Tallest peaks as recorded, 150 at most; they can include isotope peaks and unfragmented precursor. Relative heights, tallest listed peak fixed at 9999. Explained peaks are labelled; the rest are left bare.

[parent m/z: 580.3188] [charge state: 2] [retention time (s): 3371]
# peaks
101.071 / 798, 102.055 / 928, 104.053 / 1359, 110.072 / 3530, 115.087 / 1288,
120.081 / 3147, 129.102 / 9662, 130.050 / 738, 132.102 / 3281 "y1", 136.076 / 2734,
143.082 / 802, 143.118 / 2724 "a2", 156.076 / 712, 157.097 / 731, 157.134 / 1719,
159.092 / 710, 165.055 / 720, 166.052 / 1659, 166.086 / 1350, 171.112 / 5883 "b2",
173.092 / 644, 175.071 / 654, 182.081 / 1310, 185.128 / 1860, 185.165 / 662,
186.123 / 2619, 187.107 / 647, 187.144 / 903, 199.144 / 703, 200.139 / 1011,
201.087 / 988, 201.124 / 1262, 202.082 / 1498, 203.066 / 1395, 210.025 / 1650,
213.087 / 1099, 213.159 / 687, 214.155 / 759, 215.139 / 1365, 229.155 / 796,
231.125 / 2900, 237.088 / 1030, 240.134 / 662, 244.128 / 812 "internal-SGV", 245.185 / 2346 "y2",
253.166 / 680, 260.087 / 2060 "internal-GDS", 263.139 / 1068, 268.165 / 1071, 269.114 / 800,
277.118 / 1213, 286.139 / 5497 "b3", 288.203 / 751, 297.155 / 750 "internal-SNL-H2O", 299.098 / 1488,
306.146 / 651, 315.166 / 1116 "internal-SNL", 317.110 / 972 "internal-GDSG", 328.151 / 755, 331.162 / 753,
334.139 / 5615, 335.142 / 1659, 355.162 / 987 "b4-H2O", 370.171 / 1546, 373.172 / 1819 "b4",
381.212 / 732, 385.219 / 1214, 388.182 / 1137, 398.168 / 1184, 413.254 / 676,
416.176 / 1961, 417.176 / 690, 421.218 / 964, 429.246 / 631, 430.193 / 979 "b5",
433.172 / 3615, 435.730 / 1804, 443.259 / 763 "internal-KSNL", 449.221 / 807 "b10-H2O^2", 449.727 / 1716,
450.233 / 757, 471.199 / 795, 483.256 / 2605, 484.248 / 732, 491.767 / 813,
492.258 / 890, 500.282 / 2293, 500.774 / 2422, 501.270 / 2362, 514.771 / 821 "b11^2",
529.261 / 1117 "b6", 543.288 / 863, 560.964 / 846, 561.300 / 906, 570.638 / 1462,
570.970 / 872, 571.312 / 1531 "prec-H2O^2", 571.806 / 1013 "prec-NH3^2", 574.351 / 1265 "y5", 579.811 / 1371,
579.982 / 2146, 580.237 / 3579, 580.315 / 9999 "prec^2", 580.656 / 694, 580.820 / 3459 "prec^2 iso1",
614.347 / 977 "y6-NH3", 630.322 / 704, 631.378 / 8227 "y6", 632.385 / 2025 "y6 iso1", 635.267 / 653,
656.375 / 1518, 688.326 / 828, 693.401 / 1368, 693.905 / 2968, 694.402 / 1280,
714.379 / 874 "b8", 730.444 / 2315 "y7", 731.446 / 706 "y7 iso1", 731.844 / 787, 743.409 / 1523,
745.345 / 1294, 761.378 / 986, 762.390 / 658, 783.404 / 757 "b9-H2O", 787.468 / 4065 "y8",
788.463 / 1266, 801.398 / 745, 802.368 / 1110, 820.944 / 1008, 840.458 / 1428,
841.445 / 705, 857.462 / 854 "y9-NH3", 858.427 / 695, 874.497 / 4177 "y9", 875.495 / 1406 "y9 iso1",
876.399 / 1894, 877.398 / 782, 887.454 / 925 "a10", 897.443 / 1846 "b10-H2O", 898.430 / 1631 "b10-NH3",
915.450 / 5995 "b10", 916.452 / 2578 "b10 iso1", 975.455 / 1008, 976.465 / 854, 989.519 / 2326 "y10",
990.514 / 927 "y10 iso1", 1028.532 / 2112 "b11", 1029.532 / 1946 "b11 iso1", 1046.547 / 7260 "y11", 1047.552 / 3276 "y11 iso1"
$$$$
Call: IGDSGVGKSNLL
Confidence: very high
Modifications: none
Calculated mass: 1158.6245 Da
Error: -1.2 ppm
Share of listed intensity explained: 42%
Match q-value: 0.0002
Observed mass: 1158.623 Da

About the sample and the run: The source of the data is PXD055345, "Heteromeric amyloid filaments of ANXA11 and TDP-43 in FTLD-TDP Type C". Taxon: Homo sapiens. Sample conditions: material: prefrontal cortex, sarkosyl-insoluble filament extract; clinical group: FTLD-TDP type C; extract: sarkosyl-insoluble, chymotrypsin digest; fraction: 2. Proteins were cut into peptides with chymotrypsin. Acquisition details: instrument Q Exactive Plus, fragmentation HCD.